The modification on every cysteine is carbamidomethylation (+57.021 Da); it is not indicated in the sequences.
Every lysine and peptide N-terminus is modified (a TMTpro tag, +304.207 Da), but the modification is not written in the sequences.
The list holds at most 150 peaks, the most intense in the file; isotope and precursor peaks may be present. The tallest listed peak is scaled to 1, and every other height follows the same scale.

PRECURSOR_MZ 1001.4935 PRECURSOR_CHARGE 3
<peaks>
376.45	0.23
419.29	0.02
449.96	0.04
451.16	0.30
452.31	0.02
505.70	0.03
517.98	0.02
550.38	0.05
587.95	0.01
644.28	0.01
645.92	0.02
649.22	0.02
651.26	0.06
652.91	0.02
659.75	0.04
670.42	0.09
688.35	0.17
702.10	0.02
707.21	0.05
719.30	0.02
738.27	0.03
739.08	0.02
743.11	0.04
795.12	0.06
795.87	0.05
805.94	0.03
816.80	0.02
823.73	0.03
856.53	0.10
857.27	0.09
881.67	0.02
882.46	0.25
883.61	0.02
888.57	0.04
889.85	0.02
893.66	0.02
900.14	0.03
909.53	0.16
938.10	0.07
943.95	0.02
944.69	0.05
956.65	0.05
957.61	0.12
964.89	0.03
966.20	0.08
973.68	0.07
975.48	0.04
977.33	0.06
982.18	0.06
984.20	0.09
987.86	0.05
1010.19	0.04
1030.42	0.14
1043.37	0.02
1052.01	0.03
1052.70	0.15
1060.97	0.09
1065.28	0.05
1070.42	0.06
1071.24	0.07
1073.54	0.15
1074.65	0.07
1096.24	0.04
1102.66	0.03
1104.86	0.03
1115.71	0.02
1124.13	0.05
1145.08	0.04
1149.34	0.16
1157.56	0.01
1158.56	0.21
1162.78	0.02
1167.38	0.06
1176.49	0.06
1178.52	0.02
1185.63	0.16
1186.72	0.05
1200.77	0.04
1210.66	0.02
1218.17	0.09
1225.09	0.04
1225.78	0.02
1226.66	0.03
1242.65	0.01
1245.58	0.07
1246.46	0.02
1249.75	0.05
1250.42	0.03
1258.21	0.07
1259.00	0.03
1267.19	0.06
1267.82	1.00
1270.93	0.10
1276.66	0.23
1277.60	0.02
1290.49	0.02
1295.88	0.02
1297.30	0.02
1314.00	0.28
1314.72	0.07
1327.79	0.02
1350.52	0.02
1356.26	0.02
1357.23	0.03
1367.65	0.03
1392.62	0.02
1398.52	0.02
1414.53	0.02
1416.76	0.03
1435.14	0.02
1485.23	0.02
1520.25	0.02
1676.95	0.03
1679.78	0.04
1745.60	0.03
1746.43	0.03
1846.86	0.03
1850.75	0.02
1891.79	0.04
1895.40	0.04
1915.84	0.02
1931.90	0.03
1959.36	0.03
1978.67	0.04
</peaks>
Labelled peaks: b1 = 376.45; y1 = 451.16; y1 isotope = 452.31; y2 = 550.38; b4-H2O or b12-H2O++ = 670.42; b4 = 688.35; y12++ = 795.12; b6 = 856.53; y6 = 882.46; y6 isotope = 883.61; y15++ = 909.53; y16-H2O++ = 957.61; y18++ = 1030.42; b19++ = 1060.97; y21-H2O++ or y21-NH3++ = 1149.34; b22++ = 1176.49; b10 = 1185.63; b10 isotope = 1186.72; b23-H2O++ = 1218.17; b11 = 1242.65; b24-H2O++ = 1267.82; b24++ = 1276.66; y24++ = 1314.00; b13 = 1414.53; b17 = 1891.79; y16 = 1931.90
Candidate: APNTPASGANGDGS[Formyl]M[Oxidation]SQTQSGSTVK (low); else APNTPASGANGDGSM[Oxidation]S[Formyl]QTQSGSTVK (very low); else APNTPASGANGDGSM[Oxidation]SQT[Formyl]QSGSTVK (very low)
Species: Achromobacter lyticus; Neutral mass: 3001.459 Da

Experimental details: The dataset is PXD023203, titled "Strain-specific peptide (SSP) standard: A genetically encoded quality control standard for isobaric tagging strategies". The origin of the sample is Mus musculus. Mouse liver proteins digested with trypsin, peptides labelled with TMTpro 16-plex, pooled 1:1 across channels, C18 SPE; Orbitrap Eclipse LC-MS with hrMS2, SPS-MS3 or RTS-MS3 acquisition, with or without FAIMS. Sample conditions: material: liver; mixed channels: liver from 8 mouse strains (129S1/SvImJ, A/J, C57BL/6J, CAST/EiJ, NOD/ShiLtJ, NZO/HlLtJ, PWK/PhJ, WSB/EiJ). For digestion, trypsin was used. The fragmentation method was CID, and the measurements were made on Orbitrap Eclipse. Low-resolution MS/MS; allow 0.5 m/z on fragment masses.